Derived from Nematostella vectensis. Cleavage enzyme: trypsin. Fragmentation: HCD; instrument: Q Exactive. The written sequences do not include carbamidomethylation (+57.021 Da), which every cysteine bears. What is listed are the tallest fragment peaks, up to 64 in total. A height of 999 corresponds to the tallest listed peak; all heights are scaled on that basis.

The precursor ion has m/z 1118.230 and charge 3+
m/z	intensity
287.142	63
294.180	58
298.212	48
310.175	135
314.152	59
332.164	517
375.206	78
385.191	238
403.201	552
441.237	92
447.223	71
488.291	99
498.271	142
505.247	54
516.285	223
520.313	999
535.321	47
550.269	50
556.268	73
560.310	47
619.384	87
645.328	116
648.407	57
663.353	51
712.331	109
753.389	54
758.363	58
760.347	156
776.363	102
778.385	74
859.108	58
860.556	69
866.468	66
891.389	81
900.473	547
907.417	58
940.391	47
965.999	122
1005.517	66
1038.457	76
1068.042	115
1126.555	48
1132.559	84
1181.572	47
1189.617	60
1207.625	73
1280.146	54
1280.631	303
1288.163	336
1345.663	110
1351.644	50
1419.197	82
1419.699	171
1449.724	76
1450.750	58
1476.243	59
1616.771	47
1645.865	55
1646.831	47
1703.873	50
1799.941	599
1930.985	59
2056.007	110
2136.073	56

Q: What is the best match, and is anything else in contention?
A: SMLALFDPTLEGFMPGPVSEEEDKLVPLYK, probability 99%

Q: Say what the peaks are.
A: 310.175 y2; 520.313 y4; 619.384 y5; 860.556 y7; 488.291 y8 2+; 1645.865 y14; 1799.941 y16; 900.473 y16 2+; 1930.985 y17; 965.999 y17 2+; 1068.042 y19 2+; 1132.559 y20 2+; 1288.163 y23 2+; 1345.663 y24 2+; 1419.197 y25 2+; 332.164 b3; 403.201 b4; 516.285 b5; 663.353 b6; 778.385 b7; 314.152 b3-H2O; 385.191 b4-H2O; 498.271 b5-H2O; 375.206 a4; 298.212 int(LAL); 441.237 int(PTLE); 447.223 int(ALFD); 645.328 int(PTLEGF); 1419.699 y25 2+ iso1

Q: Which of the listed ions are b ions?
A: b3, b4, b5, b6 and b7.

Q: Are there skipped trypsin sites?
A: Cleavage was missed after K24, for a total of 1.

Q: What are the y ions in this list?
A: y2, y4, y5, y7, y8, y14, y16, y17, y19, y20, y23, y24 and y25.

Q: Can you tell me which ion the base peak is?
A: m/z 520.313, ion y4, the last 4 residues (PLYK), charge 1+.